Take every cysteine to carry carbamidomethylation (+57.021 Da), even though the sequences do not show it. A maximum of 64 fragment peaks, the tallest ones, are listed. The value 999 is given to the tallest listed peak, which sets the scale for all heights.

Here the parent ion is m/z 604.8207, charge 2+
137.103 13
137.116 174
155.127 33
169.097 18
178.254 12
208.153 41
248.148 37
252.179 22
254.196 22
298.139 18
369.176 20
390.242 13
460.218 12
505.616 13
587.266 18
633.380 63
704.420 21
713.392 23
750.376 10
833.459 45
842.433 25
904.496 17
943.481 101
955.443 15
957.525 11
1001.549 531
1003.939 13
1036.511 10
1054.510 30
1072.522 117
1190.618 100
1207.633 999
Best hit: K(+8)ETEGDVTSVK(+8) (secure, 99%)
Bonds covered: 6 of 10; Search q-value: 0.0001; Precursor neutral mass: 1207.627 Da; Order not fixed by the main ion series: G5-S9
Ions assigned: 137.116 y1-H2O, 155.127 y1, 248.148 b2-H2O, 254.196 y2, 713.392 y7, 842.433 y8, 943.481 y9, 955.443 b9, 1036.511 b10-H2O, 1054.510 b10, 1072.522 y10

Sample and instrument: Species: Homo sapiens. Experimental condition: strain: Jurkat T cells with heavy-labelled Raji B cells; material: PD-1-OST affinity-purified complexes from cell lysate; extract: Strep-Tactin affinity purification. Digestion protease: trypsin. Which instrument? Orbitrap Fusion Lumos. Note that fragments of known charge are reported as if singly charged.